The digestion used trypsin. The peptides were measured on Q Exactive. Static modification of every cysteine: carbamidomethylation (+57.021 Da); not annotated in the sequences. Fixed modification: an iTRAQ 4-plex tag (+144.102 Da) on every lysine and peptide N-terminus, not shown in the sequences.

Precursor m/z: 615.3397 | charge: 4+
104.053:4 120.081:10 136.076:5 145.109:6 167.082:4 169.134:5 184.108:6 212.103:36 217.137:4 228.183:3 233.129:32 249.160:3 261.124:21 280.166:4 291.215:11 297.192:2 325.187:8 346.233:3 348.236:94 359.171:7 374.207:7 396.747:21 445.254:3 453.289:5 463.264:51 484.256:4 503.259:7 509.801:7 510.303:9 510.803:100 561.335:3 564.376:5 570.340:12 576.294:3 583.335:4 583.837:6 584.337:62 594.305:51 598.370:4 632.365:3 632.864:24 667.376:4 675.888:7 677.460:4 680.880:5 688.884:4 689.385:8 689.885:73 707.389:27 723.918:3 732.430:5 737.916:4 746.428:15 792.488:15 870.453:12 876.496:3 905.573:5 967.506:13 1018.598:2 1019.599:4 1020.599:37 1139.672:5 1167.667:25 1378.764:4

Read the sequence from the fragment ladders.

With a charge of 4+, the precursor at m/z 615.3397 amounts to 2457.330 Da as a neutral molecule.

Take water plus a proton (19.018) as the start and read the y series from the C-terminus:
y1 291.215: +272.197 = K(+144.10)
y2 348.236: +57.021 = G
y3 463.264: +115.028 = D
y4 594.305: +131.041 = M
y5 707.389: +113.084 = L/I
y6 870.453: +163.064 = Y
y7 967.506: +97.053 = P
Beyond the last y ion, up to the whole peptide (MH+): 1490.83 = residues not identified by this step

b series read N-terminus first; origin at a proton (1.007):
b2 564.376: +563.369 = maybe F + K(+144.10), after taking off the terminal +144.10; order not shown
b3 677.460: +113.084 = L/I
b4 792.488: +115.028 = D
b5 905.573: +113.085 = L/I
b6 1020.599: +115.026 = D
b7 1167.667: +147.068 = F
b9 1378.764: +211.097 = maybe N + P; order not shown

The complement of y 967.506 lies 113.07 from b 1378.764: L/I

From these steps alone: {563.369}LDLDF{211.097}LPYLMDGK. L = Leu or Ile.

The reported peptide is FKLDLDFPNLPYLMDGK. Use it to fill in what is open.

The gap of 563.369 is [iTRAQ4plex]-FK[iTRAQ4plex], calculated 563.368.
The gap of 211.097 is PN, calculated 211.096.
The peptide's calculated mass is 2457.334 Da.

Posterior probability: 99%
Ion assignments: 510.803 -> b6++; 348.236 -> y2; 689.885 -> b9++; 584.337 -> b7++; 463.264 -> y3; 594.305 -> y4; 1020.599 -> b6; 212.103 -> PN internal; 233.129 -> PY-CO internal; 707.389 -> y5; 1167.667 -> b7; 632.864 -> b8++; 261.124 -> PY internal; 396.747 -> b4++; 746.428 -> b10++; 792.488 -> b4; 967.506 -> y7; 870.453 -> y6; 291.215 -> y1; 120.081 -> imm. F; 689.385 -> y5-H2O; 325.187 -> PNL internal; 374.207 -> LPY internal; 359.171 -> FPN internal; 184.108 -> PN-CO internal; 145.109 -> cleaved tag; 136.076 -> imm. Y; 905.573 -> b5; 1139.672 -> a7; 453.289 -> b5++; 680.880 -> b9-H2O++; 564.376 -> b2; 1378.764 -> b9; 484.256 -> y7++; 677.460 -> b3; 737.916 -> b10-NH3++; 104.053 -> imm. M; 576.294 -> y4-H2O; 445.254 -> y3-H2O